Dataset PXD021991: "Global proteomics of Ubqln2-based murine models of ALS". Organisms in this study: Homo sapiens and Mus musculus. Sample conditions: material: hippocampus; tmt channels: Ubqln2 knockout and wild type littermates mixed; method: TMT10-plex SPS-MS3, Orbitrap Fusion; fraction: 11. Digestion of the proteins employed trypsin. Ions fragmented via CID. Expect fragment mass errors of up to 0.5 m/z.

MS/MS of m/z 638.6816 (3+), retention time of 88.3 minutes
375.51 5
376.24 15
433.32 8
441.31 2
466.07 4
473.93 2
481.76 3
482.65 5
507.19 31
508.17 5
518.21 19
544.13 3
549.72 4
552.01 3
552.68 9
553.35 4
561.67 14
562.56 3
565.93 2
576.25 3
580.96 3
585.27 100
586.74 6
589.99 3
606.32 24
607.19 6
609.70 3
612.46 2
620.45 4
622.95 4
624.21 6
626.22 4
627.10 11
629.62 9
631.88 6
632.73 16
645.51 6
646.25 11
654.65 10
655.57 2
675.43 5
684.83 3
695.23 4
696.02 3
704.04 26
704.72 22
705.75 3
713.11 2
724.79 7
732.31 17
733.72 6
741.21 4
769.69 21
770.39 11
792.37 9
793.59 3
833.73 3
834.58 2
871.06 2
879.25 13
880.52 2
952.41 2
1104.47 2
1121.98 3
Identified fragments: 376.24 = y_1; 482.65 = b_7(2+); 507.19 = y_2; 508.17 = y_2 iso1; 518.21 = b_8(2+); 552.68 = b_9-H2O(2+); 561.67 = b_9(2+); 606.32 = y_3; 607.19 = y_3 iso1; 632.73 = precursor-H2O(3+); 646.25 = b_10-NH3(2+) or b_10-H2O(2+); 654.65 = b_10(2+); 704.04 = b_11(2+); 724.79 = y_11(2+); 732.31 = b_5-NH3; 769.69 = b_12(2+); 792.37 = y_4; 1104.47 = b_9-H2O
Top hit: [TMT6plex]-VHPGETNASWVMK[TMT6plex]
Posterior probability: 99%
Modified residues: a TMT 6/10/11-plex tag on the N-terminus and a TMT 6/10/11-plex tag on K13; Calculated mass: 1913.0235 Da; Precursor mass error: -0.3 ppm; Neutral mass: 1913.023 Da; Order not shown by the fragments: V1-H2, P3-N7